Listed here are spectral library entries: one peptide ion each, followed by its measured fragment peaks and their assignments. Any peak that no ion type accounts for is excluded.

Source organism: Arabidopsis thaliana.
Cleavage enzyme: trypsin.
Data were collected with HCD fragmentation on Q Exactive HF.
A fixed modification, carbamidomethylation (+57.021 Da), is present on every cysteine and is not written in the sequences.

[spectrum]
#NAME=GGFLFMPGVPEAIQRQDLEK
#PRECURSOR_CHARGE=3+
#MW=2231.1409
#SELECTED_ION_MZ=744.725
      m/z Intensity       ion
=============================
  147.113         6        y1
  155.082        32 PG internal
  233.165         9 FL-CO internal
  254.150        26 PGV internal
  261.160        11 FL internal
  262.119        46        b3
  276.156         5        y2
  286.122         6 MPG internal
  347.209        11        a4
  357.196        12    b4-H2O
  375.203        14        b4
  389.240         8        y3
  494.277        11        a5
  522.272         8        b5
  663.854        62   y11(2+)
  713.389         6   y12(2+)
  741.900         7   y13(2+)
  781.916         5 y14-NH3(2+)
  790.426       100   y14(2+)
  855.946        19   y15(2+)
  916.482         8        y7
  929.481         8   y16(2+)
 1029.570         5        y8
 1100.607         8        y9
 1309.684         6   y11-NH3
 1326.701        73       y11
 1579.844         7       y14
Reliability: 99%

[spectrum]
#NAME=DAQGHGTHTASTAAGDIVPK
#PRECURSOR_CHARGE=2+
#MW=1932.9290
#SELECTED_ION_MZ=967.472
      m/z Intensity       ion
=============================
  147.113         8        y1
  186.087         3 QG internal
  226.155        14    y2-H2O
  244.166        90        y2
  297.119         6    b3-H2O
  343.234        12        y3
  456.317         6        y4
  481.215         6        a5
  509.210         6        b5
  566.231         4        b6
  573.750         5 b12-H2O(2+)
  582.756         4   b12(2+)
  609.269         9 b13-H2O(2+)
  618.274         9   b13(2+)
  628.370         2        y6
  653.793        12   b14(2+)
  667.280         7        b7
  682.304         7   b15(2+)
  730.812        11 b16-H2O(2+)
  739.817       100   b16(2+)
  781.900         3   y16(2+)
  787.351         4 b17-H2O(2+)
  796.359        25   b17(2+)
  804.336         7        b8
  810.413         4   y17(2+)
  836.887         2 b18-H2O(2+)
  845.893        10   b18(2+)
  887.374         3    b9-H2O
  905.387         5        b9
  909.961         4   y19(2+)
  958.465        14 precursor-H2O(2+)
  976.423         7       b10
 1029.559         3       y11
 1045.453         2   b11-H2O
 1063.458         3       b11
 1130.612         5       y12
 1146.492         2   b12-H2O
 1164.507         5       b12
 1235.540         4       b13
 1267.662         5       y13
 1306.576         6       b14
 1363.601         3       b15
 1425.737         6       y15
 1478.625        20       b16
 1591.710        17       b17
 1662.786         5       a18
 1672.770         4   b18-H2O
 1673.759         5   b18-NH3
 1690.780        37       b18
Reliability: 99%

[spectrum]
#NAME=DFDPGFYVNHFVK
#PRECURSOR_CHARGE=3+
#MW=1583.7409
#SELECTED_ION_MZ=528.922
      m/z Intensity       ion
=============================
  147.113        24        y1
  235.108       100        a2
  246.180         6        y2
  263.103        20        b2
  270.108        12 DPG internal
  302.150         9 PGF internal
  604.315        17   y10(2+)
  644.356        11        y5
  743.427        13        y6
  906.485        20        y7
 1053.545         8        y8
 1110.577        14        y9
Reliability: 99%

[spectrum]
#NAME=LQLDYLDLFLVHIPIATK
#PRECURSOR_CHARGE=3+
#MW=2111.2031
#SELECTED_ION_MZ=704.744
      m/z Intensity       ion
=============================
  147.113        16        y1
  214.155        16        a2
  225.123        35    b2-NH3
  242.150       100        b2
  248.161        20        y2
  319.198        16        y3
  342.206         9 LDL internal
  350.219        10 LVH internal
  392.182        38 LDY internal
  507.210        16 DYLD internal
  529.334        99        y5
  642.419        25        y6
  683.914        12   y12(2+)
  740.457        13   y13(2+)
  779.478        48        y7
  878.547        32        y8
  936.042        15   y16(2+)
  991.636        32        y9
 1138.703        31       y10
 1251.784        11       y11
 1366.814        20       y12
Reliability: 99%